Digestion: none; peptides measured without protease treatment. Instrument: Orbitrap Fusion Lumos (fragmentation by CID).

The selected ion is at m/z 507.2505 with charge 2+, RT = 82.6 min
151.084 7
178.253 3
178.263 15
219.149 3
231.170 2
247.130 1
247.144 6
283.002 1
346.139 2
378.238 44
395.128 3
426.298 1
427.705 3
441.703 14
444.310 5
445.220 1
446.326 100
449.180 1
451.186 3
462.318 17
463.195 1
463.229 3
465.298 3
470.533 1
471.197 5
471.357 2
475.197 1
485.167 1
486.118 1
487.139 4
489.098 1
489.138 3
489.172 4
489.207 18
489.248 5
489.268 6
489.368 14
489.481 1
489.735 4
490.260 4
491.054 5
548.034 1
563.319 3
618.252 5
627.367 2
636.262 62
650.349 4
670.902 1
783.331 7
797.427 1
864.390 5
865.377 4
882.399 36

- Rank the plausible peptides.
  DTFSGQFVL (firm)

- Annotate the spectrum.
  636.26 b6, 378.24 y3, 882.40 b8, 783.33 b7, 247.14 FV internal, 489.27 y4-NH3, 864.39 b8-H2O, 618.25 b6-H2O, 865.38 b8-NH3, 650.35 y6, 451.19 b4, 563.32 y5, 219.15 FV-CO internal, 231.17 y2, 346.14 b3-H2O, 797.43 y7

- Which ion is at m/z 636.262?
  m/z: 636.262 | Ion: b6 | Description: the first 6 residues (DTFSGQ), charge 1+

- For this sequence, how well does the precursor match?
  Calculated m/z 507.2506 implies an error of -0.1 ppm.

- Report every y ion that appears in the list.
  y2, y3, y5, y6 and y7.